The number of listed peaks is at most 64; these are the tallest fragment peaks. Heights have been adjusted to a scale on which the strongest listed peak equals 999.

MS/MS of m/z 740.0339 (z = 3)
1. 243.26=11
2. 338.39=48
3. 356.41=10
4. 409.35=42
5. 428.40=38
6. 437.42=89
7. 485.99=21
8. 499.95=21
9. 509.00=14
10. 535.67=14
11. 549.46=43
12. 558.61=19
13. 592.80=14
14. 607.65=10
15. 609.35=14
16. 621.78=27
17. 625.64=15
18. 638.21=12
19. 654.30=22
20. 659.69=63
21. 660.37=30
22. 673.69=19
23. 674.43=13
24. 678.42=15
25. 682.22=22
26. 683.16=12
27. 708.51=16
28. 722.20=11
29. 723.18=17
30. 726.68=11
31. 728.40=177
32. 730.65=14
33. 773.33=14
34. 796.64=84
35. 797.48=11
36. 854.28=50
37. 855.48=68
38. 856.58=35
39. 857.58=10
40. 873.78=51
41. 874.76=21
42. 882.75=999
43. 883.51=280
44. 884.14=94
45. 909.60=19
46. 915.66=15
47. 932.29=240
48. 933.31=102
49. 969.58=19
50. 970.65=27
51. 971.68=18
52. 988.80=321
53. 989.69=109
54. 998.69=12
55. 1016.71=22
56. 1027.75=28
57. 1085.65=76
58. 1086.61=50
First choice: EILVGDVGQTVDDPYTTFVK + a sodium ion in place of a proton (+21.982 Da) (site open), probability 0.40 / another sequence or form, probability 0.60
Measured neutral mass: 2217.080 Da
Matched peaks:
* 882.75 = y16²⁺
* 988.80 = y18²⁺
* 932.29 = y17²⁺
* 437.42 = b4-H2O
* 1085.65 = y9
* 855.48 = y7
* 1086.61 = y9 M+1
* 338.39 = b3-H2O
* 428.40 = y7²⁺
* 856.58 = y7 M+1
* 1027.75 = b19-H2O²⁺
* 970.65 = y8
* 485.99 = y8²⁺
* 971.68 = y8 M+1

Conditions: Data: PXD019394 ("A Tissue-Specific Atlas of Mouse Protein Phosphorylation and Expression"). Species sampled: Mus musculus. Sample details: run type: fraction series; material: brain; extract: whole proteome, in-gel tryptic digest; fraction: 11. Cleaved with trypsin. Acquired on LTQ Orbitrap with CID. Low-resolution MS/MS; allow 0.5 m/z on fragment masses.